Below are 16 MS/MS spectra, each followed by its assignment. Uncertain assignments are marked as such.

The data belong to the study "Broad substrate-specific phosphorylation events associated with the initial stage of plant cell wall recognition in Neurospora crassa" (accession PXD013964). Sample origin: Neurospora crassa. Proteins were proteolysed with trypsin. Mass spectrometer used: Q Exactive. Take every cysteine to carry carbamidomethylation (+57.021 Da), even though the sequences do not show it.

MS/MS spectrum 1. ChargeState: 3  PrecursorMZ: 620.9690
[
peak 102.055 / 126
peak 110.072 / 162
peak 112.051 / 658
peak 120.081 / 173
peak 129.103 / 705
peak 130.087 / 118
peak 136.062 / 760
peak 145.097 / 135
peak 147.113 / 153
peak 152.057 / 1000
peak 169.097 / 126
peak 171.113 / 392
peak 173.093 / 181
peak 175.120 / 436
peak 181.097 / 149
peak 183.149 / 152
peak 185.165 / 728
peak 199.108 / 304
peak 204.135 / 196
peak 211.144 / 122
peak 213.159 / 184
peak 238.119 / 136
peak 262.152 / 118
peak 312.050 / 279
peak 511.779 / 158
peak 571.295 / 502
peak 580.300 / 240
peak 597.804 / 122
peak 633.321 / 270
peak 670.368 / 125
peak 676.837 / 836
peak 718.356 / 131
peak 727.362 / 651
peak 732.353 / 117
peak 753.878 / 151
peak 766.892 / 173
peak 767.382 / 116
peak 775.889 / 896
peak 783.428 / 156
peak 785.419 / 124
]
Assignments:
| m/z | ion |
|---|---|
| 175.120 | y1 +R |
| 262.152 | y2 +S |
| 213.159 | b2 +IV |
| 511.779 | y11-H3PO4 2+ |
| 597.804 | y13-H3PO4 2+ |
| 633.321 | y14-H3PO4 2+ |
| 676.837 | y15-H3PO4 2+ |
| 727.362 | y16-H3PO4 2+ |
| 775.889 | y17-H3PO4 2+ |
| 185.165 | a2 |
Ranking:
#1 IVPTSAGDRGGPPS[Phospho]VGASR, probability 85%

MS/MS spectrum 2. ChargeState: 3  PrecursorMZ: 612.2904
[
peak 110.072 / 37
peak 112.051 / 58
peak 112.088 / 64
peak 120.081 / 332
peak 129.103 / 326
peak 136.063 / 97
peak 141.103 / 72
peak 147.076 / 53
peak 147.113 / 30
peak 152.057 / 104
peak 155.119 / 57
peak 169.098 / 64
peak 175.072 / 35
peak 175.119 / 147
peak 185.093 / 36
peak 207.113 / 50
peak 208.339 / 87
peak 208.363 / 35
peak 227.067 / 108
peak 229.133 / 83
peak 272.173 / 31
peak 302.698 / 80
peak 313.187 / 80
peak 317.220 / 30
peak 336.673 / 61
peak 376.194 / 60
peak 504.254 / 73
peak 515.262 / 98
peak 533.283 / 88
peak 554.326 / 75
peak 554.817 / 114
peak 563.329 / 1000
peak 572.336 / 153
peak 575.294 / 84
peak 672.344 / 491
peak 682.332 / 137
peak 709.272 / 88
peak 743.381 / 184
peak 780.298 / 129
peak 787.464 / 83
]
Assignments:
| m/z | ion |
|---|---|
| 175.119 | y1 +R |
| 376.194 | y4 +GSG |
| 504.254 | y5 +Q |
| 575.294 | y6 +A |
| 672.344 | y7 +P |
| 336.673 | y7 2+ |
| 743.381 | y8 +A |
| 709.272 | b6 |
| 780.298 | b7 +A |
| 682.332 | b7-H3PO4 |
| 533.283 | b11-H3PO4 2+ |
| 313.187 | internal-PSK |
| 112.088 | immonium R-NH3 |
Ranking:
#1 RNS[Phospho]DGVAPSKAPAQGSGR, probability 90%

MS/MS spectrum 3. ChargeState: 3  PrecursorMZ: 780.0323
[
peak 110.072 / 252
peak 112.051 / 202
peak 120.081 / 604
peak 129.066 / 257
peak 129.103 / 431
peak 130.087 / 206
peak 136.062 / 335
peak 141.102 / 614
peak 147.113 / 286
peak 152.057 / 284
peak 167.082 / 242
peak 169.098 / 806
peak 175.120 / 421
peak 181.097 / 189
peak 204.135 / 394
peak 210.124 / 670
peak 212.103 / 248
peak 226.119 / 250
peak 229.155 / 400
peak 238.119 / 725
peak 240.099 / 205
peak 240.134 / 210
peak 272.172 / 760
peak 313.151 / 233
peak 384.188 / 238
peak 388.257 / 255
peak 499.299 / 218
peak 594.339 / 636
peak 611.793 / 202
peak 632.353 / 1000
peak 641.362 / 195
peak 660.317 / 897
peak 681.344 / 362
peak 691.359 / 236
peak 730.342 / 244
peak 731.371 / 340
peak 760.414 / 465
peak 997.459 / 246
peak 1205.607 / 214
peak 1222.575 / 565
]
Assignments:
| m/z | ion |
|---|---|
| 175.120 | y1 +R |
| 272.172 | y2 +P |
| 594.339 | y5 +PPQ |
| 169.098 | b2 +AP |
| 240.134 | b3 +A |
| 760.414 | y7-H3PO4 |
| 1205.607 | y12-H3PO4 |
| 141.102 | a2 |
| 212.103 | internal-PGG |
| 110.072 | immonium H |
Ranking:
#1 APAPYGQHNVPGGYAPS[Phospho]PPQPR, probability 90%

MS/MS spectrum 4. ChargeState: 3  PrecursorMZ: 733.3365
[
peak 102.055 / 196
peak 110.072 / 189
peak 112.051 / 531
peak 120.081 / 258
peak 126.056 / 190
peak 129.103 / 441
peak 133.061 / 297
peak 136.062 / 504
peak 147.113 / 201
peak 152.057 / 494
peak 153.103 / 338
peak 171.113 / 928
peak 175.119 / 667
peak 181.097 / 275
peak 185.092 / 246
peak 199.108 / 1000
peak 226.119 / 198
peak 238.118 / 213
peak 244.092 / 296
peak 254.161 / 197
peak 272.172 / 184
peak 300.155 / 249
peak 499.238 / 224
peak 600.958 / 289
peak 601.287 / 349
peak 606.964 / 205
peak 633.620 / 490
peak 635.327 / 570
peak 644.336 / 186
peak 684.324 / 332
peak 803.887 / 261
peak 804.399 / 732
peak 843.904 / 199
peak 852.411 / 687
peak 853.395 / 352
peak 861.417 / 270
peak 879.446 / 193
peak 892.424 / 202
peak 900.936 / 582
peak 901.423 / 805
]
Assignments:
| m/z | ion |
|---|---|
| 175.119 | y1 +R |
| 804.399 | y6 |
| 633.620 | y17 3+ |
| 199.108 | b2 +TP |
| 300.155 | b3 +T |
| 803.887 | y15-H3PO4 2+ |
| 900.936 | y17-H3PO4 2+ |
| 181.097 | b2-H2O |
| 852.411 | b9-H2O |
| 171.113 | a2 |
| 102.055 | immonium E |
| 120.081 | immonium F |
Ranking:
#1 TPTPPSTTSSGGRS[Phospho]PQEQFR, probability 75%
#2 TPTPPSTTSS[Phospho]GGRSPQEQFR, probability 10%
The doubt is over which residue is modified.

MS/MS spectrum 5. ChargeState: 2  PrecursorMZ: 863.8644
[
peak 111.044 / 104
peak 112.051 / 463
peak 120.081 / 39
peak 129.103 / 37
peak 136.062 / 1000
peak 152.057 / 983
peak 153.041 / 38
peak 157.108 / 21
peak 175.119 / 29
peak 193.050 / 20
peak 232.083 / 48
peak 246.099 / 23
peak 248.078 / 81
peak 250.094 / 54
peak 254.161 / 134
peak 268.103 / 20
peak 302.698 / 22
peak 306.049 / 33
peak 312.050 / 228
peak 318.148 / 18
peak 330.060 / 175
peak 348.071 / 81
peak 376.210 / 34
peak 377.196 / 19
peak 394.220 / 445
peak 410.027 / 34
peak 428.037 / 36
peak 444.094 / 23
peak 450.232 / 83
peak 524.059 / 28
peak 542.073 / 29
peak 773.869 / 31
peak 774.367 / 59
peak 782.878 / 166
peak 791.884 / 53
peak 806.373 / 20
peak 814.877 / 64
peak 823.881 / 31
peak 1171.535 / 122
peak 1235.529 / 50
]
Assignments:
| m/z | ion |
|---|---|
| 175.119 | y1 +R |
| 450.232 | y4 +TSS |
| 1235.529 | y13 |
| 254.161 | b2 +RP |
| 157.108 | y1-H2O |
| 1171.535 | y13-CH4SO |
| 394.220 | b4-H3PO4 |
| 814.877 | precursor-H3PO4 2+ |
Ranking:
#1 RPGT[Phospho]PPGAGM[Oxidation]SGDTSSR, probability 90%

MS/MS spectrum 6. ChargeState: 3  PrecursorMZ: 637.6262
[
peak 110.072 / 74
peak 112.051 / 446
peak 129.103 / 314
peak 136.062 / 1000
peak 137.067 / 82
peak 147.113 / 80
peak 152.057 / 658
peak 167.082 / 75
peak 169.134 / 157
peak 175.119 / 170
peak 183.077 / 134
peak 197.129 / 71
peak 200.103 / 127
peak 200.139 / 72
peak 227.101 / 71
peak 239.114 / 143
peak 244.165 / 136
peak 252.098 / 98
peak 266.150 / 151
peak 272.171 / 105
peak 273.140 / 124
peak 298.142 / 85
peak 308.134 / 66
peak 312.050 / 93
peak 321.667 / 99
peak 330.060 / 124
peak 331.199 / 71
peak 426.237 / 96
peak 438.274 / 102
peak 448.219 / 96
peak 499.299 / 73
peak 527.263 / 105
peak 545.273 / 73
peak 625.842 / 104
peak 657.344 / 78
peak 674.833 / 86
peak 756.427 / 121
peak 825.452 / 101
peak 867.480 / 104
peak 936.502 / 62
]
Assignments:
| m/z | ion |
|---|---|
| 147.113 | y1 +K |
| 244.165 | y2 +P |
| 331.199 | y3 +S |
| 756.427 | y7 |
| 674.833 | y12 2+ |
| 200.103 | b2 +AQ |
| 129.103 | y1-H2O |
| 825.452 | y8-H3PO4 |
| 625.842 | y12-H3PO4 2+ |
| 183.077 | b2-NH3 |
Ranking:
#1 AQS[Phospho]PVPEAKS[Phospho]PTVQSPK, probability 90%

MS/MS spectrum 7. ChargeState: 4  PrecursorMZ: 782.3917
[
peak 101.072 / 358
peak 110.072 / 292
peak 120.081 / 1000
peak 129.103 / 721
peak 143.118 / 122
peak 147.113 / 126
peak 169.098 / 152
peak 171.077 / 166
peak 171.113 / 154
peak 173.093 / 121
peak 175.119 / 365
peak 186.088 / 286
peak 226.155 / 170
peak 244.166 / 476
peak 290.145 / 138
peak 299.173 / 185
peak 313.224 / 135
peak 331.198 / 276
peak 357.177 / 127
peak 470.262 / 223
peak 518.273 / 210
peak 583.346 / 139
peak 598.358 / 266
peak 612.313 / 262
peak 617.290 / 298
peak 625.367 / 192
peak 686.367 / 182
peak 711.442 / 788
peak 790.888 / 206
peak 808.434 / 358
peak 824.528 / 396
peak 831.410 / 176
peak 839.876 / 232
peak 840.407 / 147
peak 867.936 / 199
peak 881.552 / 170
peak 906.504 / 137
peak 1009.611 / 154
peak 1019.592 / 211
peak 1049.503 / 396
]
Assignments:
| m/z | ion |
|---|---|
| 175.119 | y1 +R |
| 290.145 | y2 +D |
| 617.290 | y5 +PTE |
| 1049.503 | y9 |
| 313.224 | b3 +KLA |
| 625.367 | b6 +PNT |
| 906.504 | b9 +PPS |
| 1019.592 | b10 +L |
| 867.936 | y16-H3PO4 2+ |
| 101.072 | immonium Q |
| 110.072 | immonium H |
| 120.081 | immonium F |
Ranking:
#1 KLAPNTPPSLFQPAPSHIT[Phospho]PPHTPTEDR, probability 70%
#2 KLAPNTPPSLFQPAPS[Phospho]HITPPHTPTEDR, probability 20%
The doubt is over which residue is modified.

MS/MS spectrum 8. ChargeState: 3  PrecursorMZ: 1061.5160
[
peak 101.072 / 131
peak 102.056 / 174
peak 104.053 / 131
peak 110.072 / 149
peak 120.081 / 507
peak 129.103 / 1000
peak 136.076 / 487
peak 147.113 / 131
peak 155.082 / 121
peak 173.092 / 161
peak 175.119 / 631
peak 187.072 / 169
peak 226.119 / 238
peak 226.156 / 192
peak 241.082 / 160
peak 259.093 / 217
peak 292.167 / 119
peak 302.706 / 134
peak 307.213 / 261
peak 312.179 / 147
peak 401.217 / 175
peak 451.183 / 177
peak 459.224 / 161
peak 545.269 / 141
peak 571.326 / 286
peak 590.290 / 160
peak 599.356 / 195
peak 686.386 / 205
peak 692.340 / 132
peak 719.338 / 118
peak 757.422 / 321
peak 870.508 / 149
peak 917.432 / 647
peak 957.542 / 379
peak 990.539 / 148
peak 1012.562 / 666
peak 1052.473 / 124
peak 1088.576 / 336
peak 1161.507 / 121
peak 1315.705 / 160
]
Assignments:
| m/z | ion |
|---|---|
| 175.119 | y1 +R |
| 599.356 | y5 |
| 686.386 | y6 +S |
| 757.422 | y7 +A |
| 870.508 | y8 +L |
| 957.542 | y9 +S |
| 1088.576 | y10 +M |
| 1315.705 | y12 +NL |
| 226.156 | b2 +KP |
| 307.213 | b3-H2O |
| 102.056 | immonium E |
| 104.053 | immonium M |
Ranking:
#1 KPVGGVGS[Phospho]RPGTAGTAAGS[Phospho]VNLMSLASPEVVR, probability 25%
#2 KPVGGVGS[Phospho]RPGTAGT[Phospho]AAGSVNLMSLASPEVVR, probability 15%
#3 KPVGGVGS[Phospho]RPGT[Phospho]AGTAAGSVNLMSLASPEVVR, probability 15%
#4 KPVGGVGSRPGTAGT[Phospho]AAGS[Phospho]VNLMSLASPEVVR, probability 10%
The doubt is over which residue is modified.

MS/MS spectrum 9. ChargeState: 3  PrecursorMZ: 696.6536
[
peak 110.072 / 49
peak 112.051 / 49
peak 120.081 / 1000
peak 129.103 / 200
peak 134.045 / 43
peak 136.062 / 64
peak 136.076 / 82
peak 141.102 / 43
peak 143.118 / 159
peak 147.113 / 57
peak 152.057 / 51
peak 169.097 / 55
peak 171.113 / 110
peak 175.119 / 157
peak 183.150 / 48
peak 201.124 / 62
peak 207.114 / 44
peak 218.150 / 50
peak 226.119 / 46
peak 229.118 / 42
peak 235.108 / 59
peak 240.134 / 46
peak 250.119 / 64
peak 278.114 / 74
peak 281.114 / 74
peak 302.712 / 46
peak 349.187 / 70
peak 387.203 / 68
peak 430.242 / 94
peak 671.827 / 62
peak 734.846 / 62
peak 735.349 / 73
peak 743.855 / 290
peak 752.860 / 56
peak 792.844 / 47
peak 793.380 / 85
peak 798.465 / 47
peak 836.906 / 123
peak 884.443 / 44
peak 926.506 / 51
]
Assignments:
| m/z | ion |
|---|---|
| 175.119 | y1 +R |
| 430.242 | y4 +PAS |
| 792.844 | y16 2+ |
| 171.113 | b2 +GL |
| 207.114 | y4-NH3 2+ |
| 671.827 | y14-H3PO4 2+ |
| 743.855 | y16-H3PO4 2+ |
| 793.380 | y17-H3PO4 2+ |
| 836.906 | y18-H3PO4 2+ |
| 387.203 | b4-H2O |
| 143.118 | a2 |
| 141.102 | internal-PA-CO |
| 169.097 | internal-PA |
| 226.119 | internal-QP |
| 235.108 | internal-FS |
| 120.081 | immonium F |
Ranking:
#1 GLFSVGSGGSSS[Phospho]PSRSQPASR, probability 40%
#2 GLFSVGSGGSSSPSRS[Phospho]QPASR, probability 15%
#3 GLFSVGSGGSSSPS[Phospho]RSQPASR, probability 15%
#4 GLFSVGSGGSS[Phospho]SPSRSQPASR, probability 10%
The doubt is over which residue is modified.

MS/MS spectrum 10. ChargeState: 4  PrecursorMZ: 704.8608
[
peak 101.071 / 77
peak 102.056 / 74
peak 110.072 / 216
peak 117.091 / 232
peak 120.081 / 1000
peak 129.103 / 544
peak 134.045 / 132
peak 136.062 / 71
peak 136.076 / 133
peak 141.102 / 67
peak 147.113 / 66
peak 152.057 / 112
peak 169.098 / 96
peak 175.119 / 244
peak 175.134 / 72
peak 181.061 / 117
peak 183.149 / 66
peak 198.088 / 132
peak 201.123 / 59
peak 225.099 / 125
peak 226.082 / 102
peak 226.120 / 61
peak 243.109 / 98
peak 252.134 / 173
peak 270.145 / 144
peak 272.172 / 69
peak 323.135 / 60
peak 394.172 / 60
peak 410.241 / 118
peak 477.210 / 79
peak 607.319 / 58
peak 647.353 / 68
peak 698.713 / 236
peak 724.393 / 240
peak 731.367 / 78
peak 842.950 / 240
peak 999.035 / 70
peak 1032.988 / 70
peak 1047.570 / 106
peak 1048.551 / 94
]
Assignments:
| m/z | ion |
|---|---|
| 175.119 | y1 +R |
| 724.393 | y13 2+ |
| 731.367 | y20 3+ |
| 243.109 | b2 +QN |
| 842.950 | y16-H3PO4 2+ |
| 999.035 | y19-H3PO4 2+ |
| 1047.570 | y20-H3PO4 2+ |
| 225.099 | b2-H2O |
| 226.082 | b2-NH3 |
| 323.135 | b3-NH3 |
| 394.172 | b4-NH3 |
| 607.319 | b6-H2O |
| 101.071 | a1 |
| 252.134 | internal-PAT-H2O |
| 270.145 | internal-PAT |
| 410.241 | internal-PPSK |
| 102.056 | immonium E |
| 110.072 | immonium H |
Ranking:
#1 QNPATLPPSKPAS[Phospho]PPRAEVEGHATKR, probability 60%

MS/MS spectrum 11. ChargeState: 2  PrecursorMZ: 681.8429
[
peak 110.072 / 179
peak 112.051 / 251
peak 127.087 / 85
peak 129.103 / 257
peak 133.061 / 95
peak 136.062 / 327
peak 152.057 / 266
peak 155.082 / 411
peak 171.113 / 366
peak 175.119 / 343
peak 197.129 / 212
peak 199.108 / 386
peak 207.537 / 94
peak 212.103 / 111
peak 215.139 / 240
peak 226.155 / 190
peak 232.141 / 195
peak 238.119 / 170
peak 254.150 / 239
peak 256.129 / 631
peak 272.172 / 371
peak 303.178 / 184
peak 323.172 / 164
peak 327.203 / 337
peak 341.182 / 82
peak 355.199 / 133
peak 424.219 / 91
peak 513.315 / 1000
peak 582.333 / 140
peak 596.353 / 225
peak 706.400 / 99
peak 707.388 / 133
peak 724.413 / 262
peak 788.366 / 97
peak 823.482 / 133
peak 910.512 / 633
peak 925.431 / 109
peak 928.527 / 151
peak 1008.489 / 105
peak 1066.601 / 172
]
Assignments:
| m/z | ion |
|---|---|
| 175.119 | y1 +R |
| 232.141 | y2 +G |
| 303.178 | y3 +A |
| 513.315 | y5 +PL |
| 1008.489 | y9 |
| 199.108 | b2 +TP |
| 256.129 | b3 +G |
| 355.199 | b4 +V |
| 596.353 | y6-H3PO4 |
| 724.413 | y7-H3PO4 |
| 823.482 | y8-H3PO4 |
| 910.512 | y9-H3PO4 |
| 1066.601 | y11-H3PO4 |
| 582.333 | y12-H3PO4 2+ |
| 238.119 | b3-H2O |
| 424.219 | b5-H2O |
| 171.113 | a2 |
| 327.203 | a4 |
| 127.087 | internal-PG-CO |
| 155.082 | internal-PG |
| 254.150 | internal-PGV |
| 341.182 | internal-PGVS |
Ranking:
#1 TPGVSVQT[Phospho]PLAGR, probability 99%

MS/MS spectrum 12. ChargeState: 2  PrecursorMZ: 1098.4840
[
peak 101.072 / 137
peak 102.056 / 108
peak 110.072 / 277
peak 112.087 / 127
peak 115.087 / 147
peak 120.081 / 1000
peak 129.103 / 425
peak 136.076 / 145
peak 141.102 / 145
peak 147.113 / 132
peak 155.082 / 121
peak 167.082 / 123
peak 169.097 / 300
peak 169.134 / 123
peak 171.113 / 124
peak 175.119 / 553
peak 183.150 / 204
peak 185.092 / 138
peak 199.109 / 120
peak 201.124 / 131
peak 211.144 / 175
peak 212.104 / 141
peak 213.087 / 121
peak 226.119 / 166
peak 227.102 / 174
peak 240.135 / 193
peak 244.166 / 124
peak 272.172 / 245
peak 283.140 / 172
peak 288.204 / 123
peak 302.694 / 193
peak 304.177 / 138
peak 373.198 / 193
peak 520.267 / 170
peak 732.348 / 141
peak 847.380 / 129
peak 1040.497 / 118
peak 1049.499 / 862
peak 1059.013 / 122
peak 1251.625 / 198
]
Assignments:
| m/z | ion |
|---|---|
| 175.119 | y1 +R |
| 1251.625 | y11 |
| 304.177 | b2 +RF |
| 373.198 | b3-H3PO4 |
| 520.267 | b4-H3PO4 |
| 732.348 | b6-H3PO4 |
| 847.380 | b7-H3PO4 |
| 1049.499 | precursor-H3PO4 2+ |
| 102.056 | immonium E |
| 112.087 | immonium R-NH3 |
| 120.081 | immonium F |
Ranking:
#1 RFS[Phospho]FPDDIAEEEAFTVSR, probability 90%

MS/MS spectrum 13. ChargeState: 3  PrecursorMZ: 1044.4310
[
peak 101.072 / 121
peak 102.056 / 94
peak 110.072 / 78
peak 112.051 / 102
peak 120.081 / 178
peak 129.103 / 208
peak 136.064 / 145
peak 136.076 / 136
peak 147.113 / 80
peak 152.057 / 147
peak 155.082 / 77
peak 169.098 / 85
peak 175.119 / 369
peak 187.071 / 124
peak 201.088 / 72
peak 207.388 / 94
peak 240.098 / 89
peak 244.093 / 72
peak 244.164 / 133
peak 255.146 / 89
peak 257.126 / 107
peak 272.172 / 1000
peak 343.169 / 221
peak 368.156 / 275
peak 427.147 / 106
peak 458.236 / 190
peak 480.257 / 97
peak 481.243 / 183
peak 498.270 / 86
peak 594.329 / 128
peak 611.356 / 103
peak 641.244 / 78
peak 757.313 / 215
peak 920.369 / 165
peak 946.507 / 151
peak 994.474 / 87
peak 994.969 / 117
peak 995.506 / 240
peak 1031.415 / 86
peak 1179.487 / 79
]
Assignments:
| m/z | ion |
|---|---|
| 175.119 | y1 +R |
| 272.172 | y2 +P |
| 458.236 | y4 +GE |
| 257.126 | b2 +QQ |
| 498.270 | b4 +QL |
| 611.356 | b5 +L |
| 255.146 | y2-NH3 |
| 757.313 | y7-H3PO4 |
| 920.369 | y8-H3PO4 |
| 1179.487 | y10-H3PO4 |
| 240.098 | b2-NH3 |
| 368.156 | b3-NH3 |
| 480.257 | b4-H2O |
| 481.243 | b4-NH3 |
| 594.329 | b5-NH3 |
| 101.072 | a1 |
| 187.071 | internal-GE |
| 201.088 | internal-EA |
| 244.093 | internal-GGE |
| 102.056 | immonium E |
| 136.076 | immonium Y |
Ranking:
#1 QQQLLLEAAGGEDGEDAEMQYDS[Phospho]DGEPR, probability 90%

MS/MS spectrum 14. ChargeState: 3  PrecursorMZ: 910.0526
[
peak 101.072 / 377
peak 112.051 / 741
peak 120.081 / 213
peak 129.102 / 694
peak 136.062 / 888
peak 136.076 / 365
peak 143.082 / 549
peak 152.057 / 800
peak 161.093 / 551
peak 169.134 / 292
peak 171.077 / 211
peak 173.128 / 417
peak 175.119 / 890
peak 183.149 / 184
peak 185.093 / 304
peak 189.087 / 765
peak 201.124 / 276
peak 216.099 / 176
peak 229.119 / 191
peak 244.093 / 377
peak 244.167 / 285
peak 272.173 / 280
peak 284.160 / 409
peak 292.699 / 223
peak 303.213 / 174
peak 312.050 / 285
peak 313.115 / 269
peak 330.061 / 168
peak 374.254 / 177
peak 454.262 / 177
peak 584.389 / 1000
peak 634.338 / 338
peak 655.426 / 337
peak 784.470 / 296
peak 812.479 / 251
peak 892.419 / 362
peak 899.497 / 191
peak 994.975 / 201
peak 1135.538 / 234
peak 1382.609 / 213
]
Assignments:
| m/z | ion |
|---|---|
| 175.119 | y1 +R |
| 303.213 | y2 +K |
| 374.254 | y3 +A |
| 584.389 | y5 +PL |
| 292.699 | y5 2+ |
| 655.426 | y6 +A |
| 784.470 | y7 +E |
| 899.497 | y8 +D |
| 189.087 | b2 +TS |
| 171.077 | b2-H2O |
| 284.160 | b3-H2O |
| 161.093 | a2 |
| 101.072 | immonium Q |
| 136.076 | immonium Y |
Ranking:
#1 TSIDQSINYKDDS[Phospho]S[Phospho]DDEAPLAKR, probability 25%
#2 TSIDQSINY[Phospho]KDDS[Phospho]SDDEAPLAKR, probability 15%
#3 TSIDQSINY[Phospho]KDDSS[Phospho]DDEAPLAKR, probability 10%
#4 TSIDQS[Phospho]INYKDDS[Phospho]SDDEAPLAKR, probability 10%
The doubt is over which residue is modified.

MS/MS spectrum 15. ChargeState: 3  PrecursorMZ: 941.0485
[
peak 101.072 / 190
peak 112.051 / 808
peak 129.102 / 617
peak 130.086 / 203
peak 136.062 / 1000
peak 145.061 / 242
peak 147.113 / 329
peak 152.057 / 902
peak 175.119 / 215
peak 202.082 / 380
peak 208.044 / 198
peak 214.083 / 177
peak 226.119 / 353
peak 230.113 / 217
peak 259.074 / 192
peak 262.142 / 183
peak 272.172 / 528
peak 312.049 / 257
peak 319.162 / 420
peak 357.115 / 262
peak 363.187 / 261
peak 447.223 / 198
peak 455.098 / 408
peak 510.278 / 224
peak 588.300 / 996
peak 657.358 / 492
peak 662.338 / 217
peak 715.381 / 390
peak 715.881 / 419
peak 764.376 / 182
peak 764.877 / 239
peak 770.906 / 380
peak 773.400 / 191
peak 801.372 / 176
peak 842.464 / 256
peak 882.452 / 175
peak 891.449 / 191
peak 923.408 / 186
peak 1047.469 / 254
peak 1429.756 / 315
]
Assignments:
| m/z | ion |
|---|---|
| 147.113 | y1 +K |
| 262.142 | y2 +D |
| 363.187 | y3 +T |
| 588.300 | y5 +PQ |
| 1047.469 | y9 |
| 129.102 | y1-H2O |
| 130.086 | y1-NH3 |
| 101.072 | immonium Q |
Ranking:
#1 S[Phospho]KTAVSEDEDVEM[Oxidation]ADASDEQPQTDK, probability 40%
#2 SKTAVS[Phospho]EDEDVEM[Oxidation]ADASDEQPQTDK, probability 10%
#3 SKT[Phospho]AVSEDEDVEM[Oxidation]ADASDEQPQTDK, probability 5%
The doubt is over which residue is modified.

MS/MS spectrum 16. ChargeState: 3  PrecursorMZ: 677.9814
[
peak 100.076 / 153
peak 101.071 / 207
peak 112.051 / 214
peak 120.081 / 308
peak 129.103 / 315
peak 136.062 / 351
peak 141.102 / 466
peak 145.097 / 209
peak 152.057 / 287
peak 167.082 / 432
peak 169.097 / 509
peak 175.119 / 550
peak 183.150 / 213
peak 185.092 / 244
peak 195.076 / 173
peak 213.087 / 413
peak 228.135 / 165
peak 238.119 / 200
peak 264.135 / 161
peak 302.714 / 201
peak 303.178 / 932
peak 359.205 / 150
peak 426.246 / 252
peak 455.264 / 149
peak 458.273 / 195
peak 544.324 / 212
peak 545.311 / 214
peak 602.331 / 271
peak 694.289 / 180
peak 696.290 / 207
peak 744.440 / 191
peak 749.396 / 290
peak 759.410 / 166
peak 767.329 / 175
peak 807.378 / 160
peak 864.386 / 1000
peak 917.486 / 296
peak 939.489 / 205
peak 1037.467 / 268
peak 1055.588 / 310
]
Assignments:
| m/z | ion |
|---|---|
| 175.119 | y1 +R |
| 303.178 | y2 +Q |
| 696.290 | y5 +YDD |
| 767.329 | y6 +A |
| 864.386 | y7 +P |
| 426.246 | b4-H3PO4 |
| 694.289 | b6-H2O |
| 807.378 | b7-H2O |
| 1037.467 | b9-H2O |
| 101.071 | immonium Q |
Ranking:
#1 RTS[Phospho]VSTIETLPAYDDQR, probability 50%
#2 RT[Phospho]SVSTIETLPAYDDQR, probability 25%
#3 RTSVS[Phospho]TIETLPAYDDQR, probability 10%
The doubt is over which residue is modified.